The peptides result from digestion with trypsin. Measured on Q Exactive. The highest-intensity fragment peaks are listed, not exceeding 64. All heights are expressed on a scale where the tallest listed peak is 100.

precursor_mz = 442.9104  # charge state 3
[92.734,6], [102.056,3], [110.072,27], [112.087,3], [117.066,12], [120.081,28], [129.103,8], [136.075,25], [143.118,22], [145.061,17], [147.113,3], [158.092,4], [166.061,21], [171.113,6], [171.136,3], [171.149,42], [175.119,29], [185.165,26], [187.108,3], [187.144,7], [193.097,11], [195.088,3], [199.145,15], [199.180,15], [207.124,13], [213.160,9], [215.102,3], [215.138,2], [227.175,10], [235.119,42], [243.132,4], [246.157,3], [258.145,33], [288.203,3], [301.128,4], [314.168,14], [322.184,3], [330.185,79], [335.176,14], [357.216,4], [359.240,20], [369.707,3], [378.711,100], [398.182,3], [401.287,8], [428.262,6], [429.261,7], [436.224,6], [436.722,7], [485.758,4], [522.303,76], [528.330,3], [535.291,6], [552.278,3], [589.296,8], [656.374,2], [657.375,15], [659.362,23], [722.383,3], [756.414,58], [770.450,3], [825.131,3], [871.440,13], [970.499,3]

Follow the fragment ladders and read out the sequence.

Converting the precursor at m/z 442.9104 (3+) to neutral mass gives 1325.709 Da.

y ions read from the C-terminal end; the starting point is water plus a proton (19.018):
y1 175.119: +156.101 = R
y2 246.157: +71.038 = A
y3 359.240: +113.083 = L/I
y4 522.303: +163.063 = Y
y5 659.362: +137.059 = H
y6 756.414: +97.052 = P
y7 871.440: +115.026 = D
Intact peptide (MH+) less the final y ion: 455.28 = an open gap

b ladder, read from the N-terminal end, beginning with a proton (1.007):
b2 145.061: +144.054 = perhaps G + S (order unknown)
b3 258.145: +113.084 = L/I
b4 357.216: +99.071 = V

The complement of y 871.440 lies 99.07 from b 357.216: V

Partial sequence: (144.054 Da)LVVDPHYLAR. Each L may be isoleucine.

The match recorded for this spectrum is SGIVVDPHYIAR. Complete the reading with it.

144.054 = SG (calculated 144.053)
Calculated mass 1325.709 Da; observed 1325.709 Da.

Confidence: confident, 99%
Labelled peaks: Imm-H = 110.072, Imm-R-17 = 112.087, a2 = 117.066, Imm-Y = 136.075, int GI-28 = 143.118, b2 = 145.061, y1-17 = 158.092, int GI = 171.113, int VV-28 = 171.149, y1 = 175.119, int IV-28 = 185.165, int VD-28 = 187.108, int VV = 199.145, int PH-28 = 207.124, int IV = 213.160, int VD = 215.102, int PH = 235.119, y2 = 246.157, b3 = 258.145, int HY = 301.128, int VVD = 314.168, y5^2+ = 330.185, b4 = 357.216, y3 = 359.240, y6^2+ = 378.711, int PHY = 398.182, y7^2+ = 436.224, y7^2+ isotope = 436.722, y8^2+ = 485.758, y4 = 522.303, y9^2+ = 535.291, y5 = 659.362, y6 = 756.414, y7 = 871.440